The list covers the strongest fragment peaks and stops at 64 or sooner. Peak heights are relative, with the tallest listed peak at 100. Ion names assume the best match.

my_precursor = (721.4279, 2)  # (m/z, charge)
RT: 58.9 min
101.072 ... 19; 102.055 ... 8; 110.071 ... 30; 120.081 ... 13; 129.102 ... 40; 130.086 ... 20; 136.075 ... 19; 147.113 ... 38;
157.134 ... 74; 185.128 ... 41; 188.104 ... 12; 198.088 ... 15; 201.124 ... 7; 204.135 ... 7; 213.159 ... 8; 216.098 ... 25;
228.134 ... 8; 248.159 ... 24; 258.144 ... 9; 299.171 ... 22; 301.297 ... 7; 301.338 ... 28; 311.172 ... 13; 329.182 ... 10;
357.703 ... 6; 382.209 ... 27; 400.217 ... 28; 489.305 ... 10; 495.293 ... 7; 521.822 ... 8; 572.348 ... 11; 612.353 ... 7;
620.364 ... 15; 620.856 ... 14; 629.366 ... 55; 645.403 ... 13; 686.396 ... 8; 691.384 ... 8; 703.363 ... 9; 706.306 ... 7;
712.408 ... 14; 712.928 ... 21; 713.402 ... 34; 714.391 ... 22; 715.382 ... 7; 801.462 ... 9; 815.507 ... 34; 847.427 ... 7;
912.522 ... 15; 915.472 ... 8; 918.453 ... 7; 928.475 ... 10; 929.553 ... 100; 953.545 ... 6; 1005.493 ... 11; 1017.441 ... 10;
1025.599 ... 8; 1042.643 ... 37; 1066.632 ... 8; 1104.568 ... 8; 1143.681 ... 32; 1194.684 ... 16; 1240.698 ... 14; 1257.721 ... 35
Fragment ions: 147.113 (y1), 248.159 (y2), 489.305 (y4), 645.403 (y5), 815.507 (y7), 929.553 (y8), 1042.643 (y9), 521.822 (y9(2+)), 1143.681 (y10), 572.348 (y10(2+)), 1257.721 (y11), 629.366 (y11(2+)), 185.128 (b2), 299.171 (b3), 400.217 (b4), 953.545 (b9), 1066.632 (b10), 1194.684 (b11), 129.102 (y1-H2O), 130.086 (y1-NH3), 912.522 (y8-NH3), 1025.599 (y9-NH3), 1240.698 (y11-NH3), 620.364 (y11-H2O(2+)), 620.856 (y11-NH3(2+)), 382.209 (b4-H2O), 495.293 (b5-H2O), 157.134 (a2), 188.104 (int(NT-CO)), 198.088 (int(NT-H2O)), 216.098 (int(NT)), 228.134 (int(IN)), 311.172 (int(INT-H2O)), 329.182 (int(INT)), 101.072 (imm(Q))
What it could be:
1. AINTLNGLRLQTK | 0.99
Elemental formula: C62H112N20O19
Theoretical neutral mass: 1440.8413 Da
Precursor error: -0.0 ppm
Backbone bonds with an ion: 10 of 12
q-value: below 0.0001
Neutral mass: 1440.841 Da
Stretches of unproven order: A1-I2, G7-L8

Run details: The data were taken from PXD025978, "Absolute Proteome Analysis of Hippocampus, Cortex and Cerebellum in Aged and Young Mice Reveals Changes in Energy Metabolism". Source organism: Mus musculus. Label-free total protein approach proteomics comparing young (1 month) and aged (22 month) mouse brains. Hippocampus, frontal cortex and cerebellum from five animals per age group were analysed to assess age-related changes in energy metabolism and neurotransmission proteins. Sample details: strain: C57BL/10J; extract: SDS lysate, MED FASP LysC and trypsin digest. Proteolysis: trypsin. The peptide ions were fragmented by HCD; the mass spectrometer was Q Exactive HF.